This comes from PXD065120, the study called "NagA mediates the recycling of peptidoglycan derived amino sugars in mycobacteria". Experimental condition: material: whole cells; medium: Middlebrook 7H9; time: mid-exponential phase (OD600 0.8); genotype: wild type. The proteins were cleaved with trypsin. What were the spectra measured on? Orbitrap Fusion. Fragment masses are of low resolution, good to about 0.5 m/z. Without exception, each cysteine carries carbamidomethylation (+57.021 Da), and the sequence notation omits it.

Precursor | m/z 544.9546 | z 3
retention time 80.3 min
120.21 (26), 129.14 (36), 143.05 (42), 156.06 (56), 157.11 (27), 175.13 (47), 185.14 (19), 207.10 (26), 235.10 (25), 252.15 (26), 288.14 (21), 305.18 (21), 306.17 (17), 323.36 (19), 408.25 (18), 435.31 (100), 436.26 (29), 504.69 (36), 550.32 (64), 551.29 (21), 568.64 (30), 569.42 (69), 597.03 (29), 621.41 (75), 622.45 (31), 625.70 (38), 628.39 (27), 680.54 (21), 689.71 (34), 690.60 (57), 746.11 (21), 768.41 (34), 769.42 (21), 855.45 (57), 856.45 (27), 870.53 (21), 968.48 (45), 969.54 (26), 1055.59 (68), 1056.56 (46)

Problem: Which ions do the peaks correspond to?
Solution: y_1 = 175.13, y_2 = 288.14, y_3 = 435.31, y_4 = 550.32, y_5 = 621.41, y_6 = 768.41, y_7 = 855.45, y_8 = 968.48, y_9 = 1055.59, y_10++ = 597.03, y_12++ = 689.71, y_13++ = 746.11, b_2 = 143.05, y_12-H2O++ = 680.54, F immonium = 120.21, y_3 isotope = 436.26, y_4 isotope = 551.29, y_5 isotope = 622.45, y_6 isotope = 769.42, y_7 isotope = 856.45, y_8 isotope = 969.54, y_9 isotope = 1056.56

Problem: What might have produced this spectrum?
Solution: AALANHSLSFADFLR [99%]

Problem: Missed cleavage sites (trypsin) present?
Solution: Missed cleavages: none.

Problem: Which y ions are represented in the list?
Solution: y1, y2, y3, y4, y5, y6, y7, y8, y9, y10, y12 and y13.

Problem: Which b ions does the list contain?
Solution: b2.

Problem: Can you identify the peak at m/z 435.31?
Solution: Assignment for m/z 435.31: y_3, i.e. the last 3 residues (FLR), charge 1+.